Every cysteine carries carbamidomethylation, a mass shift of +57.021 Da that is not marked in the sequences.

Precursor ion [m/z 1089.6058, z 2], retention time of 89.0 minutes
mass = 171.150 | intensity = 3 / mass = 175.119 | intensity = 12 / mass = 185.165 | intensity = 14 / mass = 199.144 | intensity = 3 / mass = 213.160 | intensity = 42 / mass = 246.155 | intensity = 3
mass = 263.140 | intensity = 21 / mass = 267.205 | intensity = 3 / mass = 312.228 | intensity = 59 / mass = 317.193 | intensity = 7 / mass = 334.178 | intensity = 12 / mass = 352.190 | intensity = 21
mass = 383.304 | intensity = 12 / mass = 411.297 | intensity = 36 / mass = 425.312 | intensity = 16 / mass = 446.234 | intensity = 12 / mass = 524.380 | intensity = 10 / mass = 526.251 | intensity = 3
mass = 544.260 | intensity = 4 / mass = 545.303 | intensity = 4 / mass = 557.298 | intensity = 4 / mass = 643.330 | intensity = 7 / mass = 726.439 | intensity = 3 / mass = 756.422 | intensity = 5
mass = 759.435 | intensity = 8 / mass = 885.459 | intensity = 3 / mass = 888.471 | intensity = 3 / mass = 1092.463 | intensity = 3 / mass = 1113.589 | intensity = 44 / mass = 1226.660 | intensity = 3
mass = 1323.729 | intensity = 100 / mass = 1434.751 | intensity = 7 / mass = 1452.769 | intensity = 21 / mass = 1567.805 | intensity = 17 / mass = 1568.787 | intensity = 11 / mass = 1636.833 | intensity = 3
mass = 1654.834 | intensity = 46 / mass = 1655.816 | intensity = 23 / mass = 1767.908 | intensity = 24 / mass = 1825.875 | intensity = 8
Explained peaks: 175.119 (y1 +R), 246.155 (y2 +A), 317.193 (y3 +A), 446.234 (y4 +E), 545.303 (y5 +V), 759.435 (y7 +TL), 888.471 (y8 +E), 1113.589 (y10 +PQ), 557.298 (y10++), 1323.729 (y12 +PL), 1452.769 (y13 +E), 1567.805 (y14 +D), 1654.834 (y15 +S), 1767.908 (y16 +L), 213.160 (b2 +VI), 312.228 (b3 +V), 411.297 (b4 +V), 524.380 (b5 +L), 726.439 (b7 +SD), 1434.751 (y13-H2O), 185.165 (a2), 383.304 (a4), 171.150 (internal VV-CO), 199.144 (internal VV), 425.312 (internal IVVL)
Best match: VIVVLSDEPLPQETLVEAAR
ID confidence: confident, 99%
Modified residues: none
Precursor error: +1.2 ppm
Share of listed intensity explained: 80%
Protein match: ACP synthase (MXAN_4885, Q1D2T1)
Organism: Myxococcus xanthus
Neutral mass: 2177.197 Da

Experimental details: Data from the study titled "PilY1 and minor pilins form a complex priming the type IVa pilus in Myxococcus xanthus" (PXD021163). The sample comes from Myxococcus xanthus DK 1622. The sample: strain: DK1622 derivative. The sample was digested using trypsin. The measurements were made on Q Exactive.